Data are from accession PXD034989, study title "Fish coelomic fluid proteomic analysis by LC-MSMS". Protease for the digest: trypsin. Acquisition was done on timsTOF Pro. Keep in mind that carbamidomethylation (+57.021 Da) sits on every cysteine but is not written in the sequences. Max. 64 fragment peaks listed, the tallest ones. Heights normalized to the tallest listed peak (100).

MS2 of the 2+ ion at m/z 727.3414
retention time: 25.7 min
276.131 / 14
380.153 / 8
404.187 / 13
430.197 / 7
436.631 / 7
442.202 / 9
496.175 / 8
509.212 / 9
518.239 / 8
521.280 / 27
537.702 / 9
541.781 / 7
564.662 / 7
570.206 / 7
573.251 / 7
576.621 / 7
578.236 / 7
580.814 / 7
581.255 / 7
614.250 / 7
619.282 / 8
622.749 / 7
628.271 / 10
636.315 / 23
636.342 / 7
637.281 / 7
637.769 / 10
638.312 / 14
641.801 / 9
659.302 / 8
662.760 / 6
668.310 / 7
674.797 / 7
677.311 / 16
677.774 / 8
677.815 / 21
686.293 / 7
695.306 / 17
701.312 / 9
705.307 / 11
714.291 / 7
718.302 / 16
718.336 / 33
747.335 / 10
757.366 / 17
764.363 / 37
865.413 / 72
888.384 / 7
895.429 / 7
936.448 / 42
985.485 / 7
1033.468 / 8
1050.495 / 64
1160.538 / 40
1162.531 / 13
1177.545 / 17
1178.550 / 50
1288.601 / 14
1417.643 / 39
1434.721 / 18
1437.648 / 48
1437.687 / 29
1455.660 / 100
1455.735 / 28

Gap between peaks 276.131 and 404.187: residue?
That is a gap of 128.056, so it matches glutamine (Q) (residue mass 128.059).

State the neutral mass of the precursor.
(m/z − 1.00728) × 2 = 1452.668 Da.

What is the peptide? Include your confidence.
1) FQQNATQDAQFR (99%)

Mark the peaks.
  276.131 b2+
  404.187 b3+
  442.202 int(QQNA)
  518.239 b4+
  521.280 y4+
  619.282 y5-NH3+
  636.315 y5+
  718.336 precursor-H2O++
  747.335 y6-NH3+
  764.363 y6+
  865.413 y7+
  936.448 y8+
  1033.468 y9-NH3+
  1050.495 y9+
  1160.538 y10-H2O+
  1178.550 y10+
  1288.601 y11-H2O+

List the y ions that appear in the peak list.
y4, y5, y6, y7, y8, y9 and y10.

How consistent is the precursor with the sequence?
m/z calculated: 727.3446. Resulting error: -4.4 ppm.